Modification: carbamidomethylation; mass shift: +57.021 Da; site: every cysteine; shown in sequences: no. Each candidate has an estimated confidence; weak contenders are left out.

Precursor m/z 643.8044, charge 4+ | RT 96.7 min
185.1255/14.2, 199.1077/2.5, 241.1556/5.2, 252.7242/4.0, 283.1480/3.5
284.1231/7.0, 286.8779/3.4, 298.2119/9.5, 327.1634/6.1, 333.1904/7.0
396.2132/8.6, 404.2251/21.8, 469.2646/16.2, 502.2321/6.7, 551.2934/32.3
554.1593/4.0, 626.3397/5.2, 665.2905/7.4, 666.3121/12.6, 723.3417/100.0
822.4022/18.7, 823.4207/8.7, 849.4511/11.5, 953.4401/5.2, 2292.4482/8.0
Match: AILAGEGDDLPEGAFYMVGDFASAR (high)
Mods: none; Elemental formula: C114H170N28O38S; Theoretical neutral mass: 2571.1952 Da; Organism: Sordaria macrospora
Matched peaks:
333.1904,y3
404.2251,y4
551.2934,y5
666.3121,y6
723.3417,y7
822.4022,y8
953.4401,y9
185.1255,b2
298.2119,b3
284.1231,internal-PEG
502.2321,internal-PEGAF
665.2905,internal-PEGAFY

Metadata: The sample analysed here came from Sordaria macrospora. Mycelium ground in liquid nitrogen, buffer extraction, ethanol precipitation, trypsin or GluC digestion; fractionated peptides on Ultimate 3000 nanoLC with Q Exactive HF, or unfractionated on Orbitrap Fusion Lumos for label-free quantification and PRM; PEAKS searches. Recorded for this sample: strain: R19027 (wild type); genotype: wild type; genome: PRJNA391581; material: mycelium; time: 7 days; medium: BMM liquid medium; method: trypsin digestion, pH 8. The proteins were cleaved with trypsin.